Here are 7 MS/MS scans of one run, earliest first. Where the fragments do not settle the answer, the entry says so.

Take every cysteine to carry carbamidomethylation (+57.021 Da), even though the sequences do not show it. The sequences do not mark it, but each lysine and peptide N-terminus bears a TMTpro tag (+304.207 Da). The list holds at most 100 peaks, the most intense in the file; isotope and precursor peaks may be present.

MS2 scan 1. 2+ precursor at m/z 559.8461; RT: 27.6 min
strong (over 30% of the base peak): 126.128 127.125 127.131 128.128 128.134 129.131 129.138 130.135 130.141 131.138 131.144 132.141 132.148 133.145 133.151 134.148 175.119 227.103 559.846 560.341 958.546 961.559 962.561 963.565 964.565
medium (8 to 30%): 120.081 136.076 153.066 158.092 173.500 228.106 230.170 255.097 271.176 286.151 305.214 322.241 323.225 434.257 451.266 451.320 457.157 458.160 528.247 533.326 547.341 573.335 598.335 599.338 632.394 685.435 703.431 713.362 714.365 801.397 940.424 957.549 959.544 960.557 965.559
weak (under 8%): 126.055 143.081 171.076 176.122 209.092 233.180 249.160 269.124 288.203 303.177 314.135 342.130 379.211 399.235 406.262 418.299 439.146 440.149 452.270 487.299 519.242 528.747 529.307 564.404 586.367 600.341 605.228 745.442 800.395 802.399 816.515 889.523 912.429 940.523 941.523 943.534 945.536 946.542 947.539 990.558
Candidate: EVVALQR
Probability correct: 0.90
Modified residues: only the fixed ones
Formula: C43[13C]7H88N12[15N]2O14
Calculated mass: 1117.6780 Da
Matched intensity: 58%
Fragment ions: 126.128 reporter ion; 127.125 reporter ion; 127.131 reporter ion; 128.128 reporter ion; 128.134 reporter ion; 129.131 reporter ion; 129.138 reporter ion; 130.135 reporter ion; 130.141 reporter ion; 131.138 reporter ion; 131.144 reporter ion; 132.141 reporter ion; 132.148 reporter ion; 133.145 reporter ion; 133.151 reporter ion; 134.148 reporter ion; 158.092 y1-NH3; 175.119 y1; 176.122 y1 13C; 286.151 y2-NH3; 303.177 y2; 305.214 intact tag; 399.235 y3-NH3; 406.262 a1; 434.257 b1; 487.299 y4; 533.326 b2; 559.846 precursor²⁺; 586.367 y5; 632.394 b3; 685.435 y6; 703.431 b4; 816.515 b5

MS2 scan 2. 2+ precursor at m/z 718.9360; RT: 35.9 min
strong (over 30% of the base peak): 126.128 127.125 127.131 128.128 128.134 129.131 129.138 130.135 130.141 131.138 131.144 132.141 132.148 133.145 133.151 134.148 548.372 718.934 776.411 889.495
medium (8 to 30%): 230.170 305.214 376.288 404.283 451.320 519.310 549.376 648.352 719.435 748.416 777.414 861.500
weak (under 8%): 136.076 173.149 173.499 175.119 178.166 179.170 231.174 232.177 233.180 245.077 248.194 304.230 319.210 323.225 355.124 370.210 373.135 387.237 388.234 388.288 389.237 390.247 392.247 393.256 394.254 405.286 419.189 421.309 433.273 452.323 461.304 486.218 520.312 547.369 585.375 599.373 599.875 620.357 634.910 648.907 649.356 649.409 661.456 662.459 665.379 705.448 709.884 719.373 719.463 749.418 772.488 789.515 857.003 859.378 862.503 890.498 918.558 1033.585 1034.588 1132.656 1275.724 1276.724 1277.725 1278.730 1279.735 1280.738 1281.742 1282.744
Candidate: VDEQIPK
Probability correct: 0.90
Modified residues: only the fixed ones
Formula: C52[13C]14H111N11[15N]4O19
Calculated mass: 1435.8532 Da
Matched intensity: 88%
Fragment ions: 126.128 reporter ion; 127.125 reporter ion; 127.131 reporter ion; 128.128 reporter ion; 128.134 reporter ion; 129.131 reporter ion; 129.138 reporter ion; 130.135 reporter ion; 130.141 reporter ion; 131.138 reporter ion; 131.144 reporter ion; 132.141 reporter ion; 132.148 reporter ion; 133.145 reporter ion; 133.151 reporter ion; 134.148 reporter ion; 245.077 internal DE; 305.214 intact tag; 355.124 internal DEQ-H2O; 373.135 internal DEQ; 376.288 a1; 404.283 b1; 405.286 b1 13C; 451.320 y1; 452.323 y1 13C; 486.218 internal DEQI; 519.310 b2; 520.312 b2 13C; 548.372 y2; 549.376 y2 13C; 620.357 a3; 648.352 b3; 649.356 b3 13C; 661.456 y3; 662.459 y3 13C; 718.934 precursor²⁺; 719.435 precursor²⁺ 13C; 748.416 a4; 749.418 a4 13C; 772.488 y4-NH3; 776.411 b4; 777.414 b4 13C; 789.515 y4; 861.500 a5; 862.503 a5 13C; 889.495 b5; 890.498 b5 13C; 918.558 y5; 1033.585 y6; 1034.588 y6 13C

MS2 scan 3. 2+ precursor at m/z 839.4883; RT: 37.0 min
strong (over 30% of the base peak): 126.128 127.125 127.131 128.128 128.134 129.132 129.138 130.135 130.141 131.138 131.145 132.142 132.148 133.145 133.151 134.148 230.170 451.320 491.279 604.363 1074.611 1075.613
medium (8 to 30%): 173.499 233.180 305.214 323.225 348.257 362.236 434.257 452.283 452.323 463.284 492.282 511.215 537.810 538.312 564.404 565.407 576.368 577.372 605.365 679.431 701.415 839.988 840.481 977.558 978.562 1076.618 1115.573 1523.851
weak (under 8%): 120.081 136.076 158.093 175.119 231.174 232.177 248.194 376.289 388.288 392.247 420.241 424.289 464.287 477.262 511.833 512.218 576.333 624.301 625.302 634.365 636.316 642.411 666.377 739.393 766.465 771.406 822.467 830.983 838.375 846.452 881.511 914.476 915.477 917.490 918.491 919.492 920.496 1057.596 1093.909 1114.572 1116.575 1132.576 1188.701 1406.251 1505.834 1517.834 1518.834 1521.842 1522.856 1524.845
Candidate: GELPPNSDIK
Probability correct: 0.95
Modified residues: only the fixed ones
Formula: C62[13C]14H126N14[15N]4O23
Calculated mass: 1676.9594 Da
Matched intensity: 80%
Fragment ions: 126.128 reporter ion; 127.125 reporter ion; 127.131 reporter ion; 128.128 reporter ion; 128.134 reporter ion; 129.132 reporter ion; 129.138 reporter ion; 130.135 reporter ion; 130.141 reporter ion; 131.138 reporter ion; 131.145 reporter ion; 132.142 reporter ion; 132.148 reporter ion; 133.145 reporter ion; 133.151 reporter ion; 134.148 reporter ion; 305.214 intact tag; 362.236 b1; 451.320 y1; 452.323 y1 13C; 463.284 a2; 464.287 a2 13C; 491.279 b2; 492.282 b2 13C; 511.215 internal PPNSD; 512.218 internal PPNSD 13C; 537.810 y7²⁺; 538.312 y7²⁺ 13C; 564.404 y2; 565.407 y2 13C; 576.368 a3; 577.372 a3 13C; 604.363 b3; 605.365 b3 13C; 624.301 internal PPNSDI; 679.431 y3; 701.415 b4; 766.465 y4; 977.558 y6; 1074.611 y7; 1114.572 b8

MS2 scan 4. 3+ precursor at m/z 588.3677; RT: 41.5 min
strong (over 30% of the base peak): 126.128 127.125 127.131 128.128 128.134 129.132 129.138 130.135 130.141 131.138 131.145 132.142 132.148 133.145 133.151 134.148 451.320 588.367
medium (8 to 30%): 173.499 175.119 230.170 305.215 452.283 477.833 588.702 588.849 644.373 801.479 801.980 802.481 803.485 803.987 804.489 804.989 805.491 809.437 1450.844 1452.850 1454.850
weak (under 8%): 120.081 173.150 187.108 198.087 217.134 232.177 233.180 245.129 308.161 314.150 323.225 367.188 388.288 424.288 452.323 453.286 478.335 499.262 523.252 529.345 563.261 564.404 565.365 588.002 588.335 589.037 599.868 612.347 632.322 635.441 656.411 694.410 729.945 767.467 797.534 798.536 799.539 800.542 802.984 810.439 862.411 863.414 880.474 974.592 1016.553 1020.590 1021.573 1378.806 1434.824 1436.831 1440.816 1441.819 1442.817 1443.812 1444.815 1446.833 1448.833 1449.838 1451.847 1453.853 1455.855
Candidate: FIEDAKK
Probability correct: 0.90
Modified residues: only the fixed ones
Formula: C63[13C]21H138N12[15N]6O21
Calculated mass: 1762.0811 Da
Matched intensity: 73%
Fragment ions: 120.081 F immonium; 126.128 reporter ion; 127.125 reporter ion; 127.131 reporter ion; 128.128 reporter ion; 128.134 reporter ion; 129.132 reporter ion; 129.138 reporter ion; 130.135 reporter ion; 130.141 reporter ion; 131.138 reporter ion; 131.145 reporter ion; 132.142 reporter ion; 132.148 reporter ion; 133.145 reporter ion; 133.151 reporter ion; 134.148 reporter ion; 305.215 intact tag; 424.288 a1; 451.320 y1; 452.283 b1; 452.323 y1 13C; 453.286 b1 13C; 477.833 y3²⁺; 478.335 y3²⁺ 13C; 565.365 b2; 588.367 precursor³⁺; 588.702 precursor³⁺ 13C; 589.037 precursor³⁺ 13C2; 599.868 y5²⁺; 656.411 y6²⁺; 694.410 b3; 809.437 b4; 810.439 b4 13C; 880.474 b5

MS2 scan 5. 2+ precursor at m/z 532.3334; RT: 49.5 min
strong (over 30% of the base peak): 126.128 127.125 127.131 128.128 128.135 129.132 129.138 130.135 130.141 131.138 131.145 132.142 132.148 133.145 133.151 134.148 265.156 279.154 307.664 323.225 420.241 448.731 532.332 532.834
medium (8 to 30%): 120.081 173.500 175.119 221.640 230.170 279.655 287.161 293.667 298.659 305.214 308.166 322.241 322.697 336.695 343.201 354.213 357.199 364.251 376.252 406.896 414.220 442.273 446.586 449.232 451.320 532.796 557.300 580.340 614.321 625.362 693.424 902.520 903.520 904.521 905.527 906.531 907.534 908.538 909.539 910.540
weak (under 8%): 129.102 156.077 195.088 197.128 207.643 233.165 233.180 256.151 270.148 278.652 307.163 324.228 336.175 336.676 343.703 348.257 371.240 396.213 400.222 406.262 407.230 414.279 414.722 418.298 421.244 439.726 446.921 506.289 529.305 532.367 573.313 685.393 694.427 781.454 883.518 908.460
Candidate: unassigned

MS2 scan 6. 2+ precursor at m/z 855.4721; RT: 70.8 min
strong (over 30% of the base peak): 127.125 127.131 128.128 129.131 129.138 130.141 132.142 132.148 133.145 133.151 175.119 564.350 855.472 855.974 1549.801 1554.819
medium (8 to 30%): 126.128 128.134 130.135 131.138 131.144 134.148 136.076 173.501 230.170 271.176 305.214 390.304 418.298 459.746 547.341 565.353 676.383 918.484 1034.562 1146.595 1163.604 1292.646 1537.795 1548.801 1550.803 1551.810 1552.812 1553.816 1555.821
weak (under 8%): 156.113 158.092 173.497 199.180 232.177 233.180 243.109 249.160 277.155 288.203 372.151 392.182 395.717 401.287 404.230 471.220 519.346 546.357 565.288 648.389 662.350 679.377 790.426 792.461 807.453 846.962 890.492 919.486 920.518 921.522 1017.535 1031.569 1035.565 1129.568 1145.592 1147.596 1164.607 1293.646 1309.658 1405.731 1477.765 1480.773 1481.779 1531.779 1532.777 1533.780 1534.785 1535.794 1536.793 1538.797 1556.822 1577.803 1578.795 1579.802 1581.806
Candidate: GFSGHNLEYLLR
Probability correct: 0.40
Fragment ions: 126.128 reporter ion; 127.125 reporter ion; 127.131 reporter ion; 128.128 reporter ion; 128.134 reporter ion; 129.131 reporter ion; 129.138 reporter ion; 130.135 reporter ion; 130.141 reporter ion; 131.138 reporter ion; 131.144 reporter ion; 132.142 reporter ion; 132.148 reporter ion; 133.145 reporter ion; 133.151 reporter ion; 134.148 reporter ion; 136.076 Y immonium; 158.092 y1-NH3; 175.119 y1; 271.176 y2-NH3; 288.203 y2; 305.214 intact tag; 401.287 y3; 564.350 y4; 565.288 b8-NH3²⁺; 565.353 y4 13C; 790.426 b5; 846.962 precursor-NH3²⁺; 855.472 precursor²⁺; 855.974 precursor²⁺ 13C; 920.518 y7; 921.522 y7 13C; 1017.535 b7; 1129.568 b8-NH3; 1146.595 b8; 1147.596 b8 13C; 1292.646 b9-NH3; 1293.646 b9-NH3 13C; 1309.658 b9; 1405.731 b10-NH3; 1535.794 b11; 1536.793 b11 13C

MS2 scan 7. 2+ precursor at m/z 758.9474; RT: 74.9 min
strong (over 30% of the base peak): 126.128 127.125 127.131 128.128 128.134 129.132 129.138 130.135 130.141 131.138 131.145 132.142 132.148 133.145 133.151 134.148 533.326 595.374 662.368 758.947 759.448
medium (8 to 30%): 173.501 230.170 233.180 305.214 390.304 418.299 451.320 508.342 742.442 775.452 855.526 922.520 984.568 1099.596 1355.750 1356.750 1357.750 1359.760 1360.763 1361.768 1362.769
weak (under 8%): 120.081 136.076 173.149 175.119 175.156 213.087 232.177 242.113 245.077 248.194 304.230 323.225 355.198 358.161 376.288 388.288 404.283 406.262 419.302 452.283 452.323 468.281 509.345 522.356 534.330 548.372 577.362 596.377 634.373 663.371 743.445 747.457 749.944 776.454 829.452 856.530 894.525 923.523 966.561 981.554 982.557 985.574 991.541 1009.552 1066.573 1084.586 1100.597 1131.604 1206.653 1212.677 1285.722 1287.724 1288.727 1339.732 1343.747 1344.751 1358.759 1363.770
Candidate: IDELFSGK
Probability correct: 0.95
Modified residues: only the fixed ones
Formula: C57[13C]14H115N11[15N]4O20
Calculated mass: 1515.8794 Da
Matched intensity: 86%
Fragment ions: 120.081 F immonium; 126.128 reporter ion; 127.125 reporter ion; 127.131 reporter ion; 128.128 reporter ion; 128.134 reporter ion; 129.132 reporter ion; 129.138 reporter ion; 130.135 reporter ion; 130.141 reporter ion; 131.138 reporter ion; 131.145 reporter ion; 132.142 reporter ion; 132.148 reporter ion; 133.145 reporter ion; 133.151 reporter ion; 134.148 reporter ion; 245.077 internal DE; 305.214 intact tag; 358.161 internal DEL; 390.304 a1; 418.299 b1; 419.302 b1 13C; 451.320 y1; 452.323 y1 13C; 508.342 y2; 509.345 y2 13C; 533.326 b2; 534.330 b2 13C; 577.362 y3-H2O; 595.374 y3; 596.377 y3 13C; 634.373 a3; 662.368 b3; 663.371 b3 13C; 742.442 y4; 743.445 y4 13C; 747.457 a4; 749.944 precursor-H2O²⁺; 758.947 precursor²⁺; 759.448 precursor²⁺ 13C; 775.452 b4; 776.454 b4 13C; 855.526 y5; 856.530 y5 13C; 894.525 a5; 922.520 b5; 923.523 b5 13C; 966.561 y6-H2O; 981.554 a6; 982.557 a6 13C; 984.568 y6; 985.574 y6 13C; 991.541 b6-H2O; 1009.552 b6; 1066.573 b7; 1099.596 y7; 1100.597 y7 13C

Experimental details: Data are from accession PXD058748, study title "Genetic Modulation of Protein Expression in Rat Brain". Biological source: Rattus norvegicus. Sample conditions: material: whole brain. Peptides were produced with trypsin as the protease. How were the spectra acquired? On Orbitrap Fusion, using HCD.